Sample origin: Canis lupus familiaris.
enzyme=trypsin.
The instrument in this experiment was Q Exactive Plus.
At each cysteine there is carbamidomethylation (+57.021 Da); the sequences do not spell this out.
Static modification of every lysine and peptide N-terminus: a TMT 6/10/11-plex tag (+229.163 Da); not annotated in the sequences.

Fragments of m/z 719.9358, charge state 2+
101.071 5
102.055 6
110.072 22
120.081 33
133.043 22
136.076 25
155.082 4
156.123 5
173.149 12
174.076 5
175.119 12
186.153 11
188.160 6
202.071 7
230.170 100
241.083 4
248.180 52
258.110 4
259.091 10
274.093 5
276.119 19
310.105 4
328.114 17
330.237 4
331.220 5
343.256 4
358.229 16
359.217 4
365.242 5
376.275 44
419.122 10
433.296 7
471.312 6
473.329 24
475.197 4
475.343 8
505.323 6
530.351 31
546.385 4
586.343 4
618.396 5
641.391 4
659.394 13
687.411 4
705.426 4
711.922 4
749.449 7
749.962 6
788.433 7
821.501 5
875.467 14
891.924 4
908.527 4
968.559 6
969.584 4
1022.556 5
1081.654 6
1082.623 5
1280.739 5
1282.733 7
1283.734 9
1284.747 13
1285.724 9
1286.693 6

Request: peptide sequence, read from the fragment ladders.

Given a precursor m/z of 719.9358 and a charge of 2+, the neutral mass equals 1437.857 Da.

In the y series, reading runs from the C-terminus and begins at water plus a proton (19.018):
y1 376.275: +357.257 = K(+229.16)
y2 433.296: +57.021 = G
y3 546.385: +113.089 = L/I
y(n) 821.501: +275.116 = possibly F + Q
y(n) 968.559: +147.058 = F
y(n) 1081.654: +113.095 = L/I
Spacing between the final y ion and MH+: 357.21 = Q with the terminal +229.16

b series, read from the N-terminus, starting from a proton (1.007):
b1 358.229: +357.222 = Q with the terminal +229.16
b2 471.312: +113.083 = L/I
b4 705.426: +234.114 = possibly A + Y, or F + S, or H + P

The complement of y 821.501 lies 87.06 from b 705.426: S
The complement of y 546.385 lies 188.06 from b 705.426: possibly G + M, or S + T

These steps get as far as QLFS<188.06>LGK, leaving the gaps open. Any L could be I.

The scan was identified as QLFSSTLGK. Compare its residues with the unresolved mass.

188.06 Da is ST, whose residues add up to 188.080.
Total: 1437.860 Da calculated, 1437.857 Da from the precursor.

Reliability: 0.99
Peak labels:
101.07 → Imm-Q
120.08 → Imm-F
230.17 → whole tag
258.11 → int. SST-H2O
276.12 → int. SST
330.24 → a1
358.23 → b1
359.22 → y5-NH3++
376.28 → y1
433.30 → y2
471.31 → b2
546.39 → y3
687.41 → b4-H2O
705.43 → b4
821.50 → y6
875.47 → b6-H2O
968.56 → y7
1081.65 → y8